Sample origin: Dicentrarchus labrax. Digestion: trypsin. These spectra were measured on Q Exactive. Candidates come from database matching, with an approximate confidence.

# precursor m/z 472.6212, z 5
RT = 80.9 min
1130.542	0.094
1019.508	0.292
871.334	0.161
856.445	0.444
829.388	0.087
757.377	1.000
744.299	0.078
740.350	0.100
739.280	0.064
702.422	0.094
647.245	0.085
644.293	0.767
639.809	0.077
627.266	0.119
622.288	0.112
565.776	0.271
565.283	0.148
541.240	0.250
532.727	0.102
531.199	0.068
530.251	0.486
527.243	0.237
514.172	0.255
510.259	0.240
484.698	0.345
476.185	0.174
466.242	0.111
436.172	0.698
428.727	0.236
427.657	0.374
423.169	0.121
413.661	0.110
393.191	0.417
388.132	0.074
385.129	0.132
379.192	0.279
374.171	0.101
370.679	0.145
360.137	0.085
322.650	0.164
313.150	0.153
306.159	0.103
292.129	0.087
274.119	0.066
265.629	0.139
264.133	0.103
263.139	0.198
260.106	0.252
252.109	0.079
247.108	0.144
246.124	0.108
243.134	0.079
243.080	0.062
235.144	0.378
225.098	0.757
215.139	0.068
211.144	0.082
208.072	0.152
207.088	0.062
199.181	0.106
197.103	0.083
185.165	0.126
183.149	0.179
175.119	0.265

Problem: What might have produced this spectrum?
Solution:
1. SHC[+57.0215]EKDNPLMQYVLNHSMR, 99%

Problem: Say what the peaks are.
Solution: y1 (175.119) | int(PL-CO) (183.149) | a2 (197.103) | b2-H2O (207.088) | int(PL) (211.144) | b2 (225.098) | int(YV-CO) (235.144) | int(NH) (252.109) | int(MQ) (260.106) | int(YV) (263.139) | int(QY-CO) (264.133) | y4++ (265.629) | int(QY) (292.129) | y2 (306.159) | y5++ (322.650) | y6-NH3++ (370.679) | y6++ (379.192) | b3 (385.129) | y3 (393.191) | int(MQY) (423.169) | b7-NH3++ (427.657) | y7++ (428.727) | b7++ (436.172) | b8-NH3++ (476.185) | b8++ (484.698) | y8++ (510.259) | b4 (514.172) | y4 (530.251) | b9-NH3++ (532.727) | b9++ (541.240) | y9-H2O++ (565.283) | y9-NH3++ (565.776) | y5-NH3 (627.266) | y10++ (639.809) | y5 (644.293) | b6-H2O (739.280) | y6-NH3 (740.350) | y6 (757.377) | y7 (856.445) | b7 (871.334) | y8 (1019.508) | y9-NH3 (1130.542)

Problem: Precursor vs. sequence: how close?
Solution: m/z (calc) = 472.6206; error = +1.2 ppm.

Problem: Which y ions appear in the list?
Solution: y1, y2, y3, y4, y5, y6, y7, y8 and y10.

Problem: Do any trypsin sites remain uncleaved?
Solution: The missed-cleavage count is 1, with no cut after K5.

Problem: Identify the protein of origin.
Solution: Catechol-O-methyltransferase domain containing 1 (A0A8P4KNX4), residues 40 to 58 (not unique: other genes encoding it, 3).